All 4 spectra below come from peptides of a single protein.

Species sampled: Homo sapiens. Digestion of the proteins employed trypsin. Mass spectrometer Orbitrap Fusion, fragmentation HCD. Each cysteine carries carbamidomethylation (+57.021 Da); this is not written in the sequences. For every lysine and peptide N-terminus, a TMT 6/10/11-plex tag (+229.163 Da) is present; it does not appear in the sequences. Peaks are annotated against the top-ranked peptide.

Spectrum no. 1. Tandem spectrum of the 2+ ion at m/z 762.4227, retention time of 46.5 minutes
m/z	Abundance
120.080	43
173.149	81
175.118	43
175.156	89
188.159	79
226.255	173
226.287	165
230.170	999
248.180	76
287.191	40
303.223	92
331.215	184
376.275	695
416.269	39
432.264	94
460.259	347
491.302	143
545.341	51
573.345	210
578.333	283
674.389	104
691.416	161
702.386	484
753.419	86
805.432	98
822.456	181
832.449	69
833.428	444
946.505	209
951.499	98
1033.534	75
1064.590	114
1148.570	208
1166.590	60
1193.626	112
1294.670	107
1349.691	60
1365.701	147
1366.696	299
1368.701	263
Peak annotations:
mz,ion
376.275,y(1)
491.302,y(2)
578.333,y(3)
691.416,y(4)
822.456,y(5)
951.499,y(6)
1064.590,y(7)
1193.626,y(8)
331.215,b(1)
460.259,b(2)
573.345,b(3)
702.386,b(4)
833.428,b(5)
946.505,b(6)
1033.534,b(7)
1148.570,b(8)
674.389,y(4)-NH3
805.432,y(5)-NH3
303.223,a(1)
432.264,a(2)
545.341,a(3)
753.419,p-H2O²⁺
230.170,intact tag
Sequences that fit: {"TELEMLSDK": "99%"}

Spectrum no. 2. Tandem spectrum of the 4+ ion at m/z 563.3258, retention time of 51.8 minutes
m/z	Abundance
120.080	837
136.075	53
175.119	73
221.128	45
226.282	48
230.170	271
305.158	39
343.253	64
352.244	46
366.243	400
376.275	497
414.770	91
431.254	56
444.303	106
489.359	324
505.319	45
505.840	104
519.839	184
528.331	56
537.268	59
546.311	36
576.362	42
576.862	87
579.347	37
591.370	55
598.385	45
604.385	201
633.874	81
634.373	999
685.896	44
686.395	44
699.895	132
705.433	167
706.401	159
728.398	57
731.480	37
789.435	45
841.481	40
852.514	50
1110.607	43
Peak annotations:
mz,ion
376.275,y(1)
489.359,y(2)
604.385,y(3)
705.433,y(4)
731.480,b(3)
366.243,b(3)²⁺
414.770,b(4)²⁺
519.839,b(6)²⁺
576.862,b(7)²⁺
634.373,b(8)²⁺
699.895,b(9)²⁺
537.268,int. PPIND
120.080,imm. F
230.170,intact tag
Sequences that fit: {"SGKPPINDMFTDLK": "99%"}

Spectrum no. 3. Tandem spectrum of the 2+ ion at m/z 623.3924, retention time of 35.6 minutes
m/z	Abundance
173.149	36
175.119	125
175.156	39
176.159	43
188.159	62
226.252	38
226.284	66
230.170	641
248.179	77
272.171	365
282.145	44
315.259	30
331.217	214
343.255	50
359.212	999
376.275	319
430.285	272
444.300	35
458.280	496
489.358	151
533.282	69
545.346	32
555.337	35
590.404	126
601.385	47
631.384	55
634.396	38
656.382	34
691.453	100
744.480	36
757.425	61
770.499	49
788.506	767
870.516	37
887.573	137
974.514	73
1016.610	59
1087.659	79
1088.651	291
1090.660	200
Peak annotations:
mz,ion
376.275,y(1)
489.358,y(2)
590.404,y(3)
691.453,y(4)
788.506,y(5)
887.573,y(6)
359.212,b(1)
458.280,b(2)
555.337,b(3)
656.382,b(4)
757.425,b(5)
870.516,b(6)
770.499,y(5)-H2O
331.217,a(1)
430.285,a(2)
230.170,intact tag
Sequences that fit: {"EVPTTLK": "99%"}

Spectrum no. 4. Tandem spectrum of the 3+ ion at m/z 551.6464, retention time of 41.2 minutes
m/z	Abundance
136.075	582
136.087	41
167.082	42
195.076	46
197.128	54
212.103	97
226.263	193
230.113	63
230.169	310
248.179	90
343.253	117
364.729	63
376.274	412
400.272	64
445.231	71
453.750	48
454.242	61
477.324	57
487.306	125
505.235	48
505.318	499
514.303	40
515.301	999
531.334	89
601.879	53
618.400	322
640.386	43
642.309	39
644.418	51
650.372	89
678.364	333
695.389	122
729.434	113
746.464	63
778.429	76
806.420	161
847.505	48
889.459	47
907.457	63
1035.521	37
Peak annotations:
mz,ion
376.274,y(1)
505.318,y(2)
618.400,y(3)
746.464,y(4)
847.505,y(5)
343.253,b(1)
400.272,b(2)
515.301,b(3)
678.364,b(4)
806.420,b(5)
1035.521,b(7)
729.434,y(4)-NH3
364.729,y(4)-H2O²⁺
889.459,b(6)-H2O
487.306,a(3)
650.372,a(4)
778.429,a(5)
212.103,int. QT-H2O
230.113,int. QT
136.075,imm. Y
230.169,intact tag
Sequences that fit: {"LGDYQTQLEK": "99%"}

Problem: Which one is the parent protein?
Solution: Utrophin (UTRN, P46939).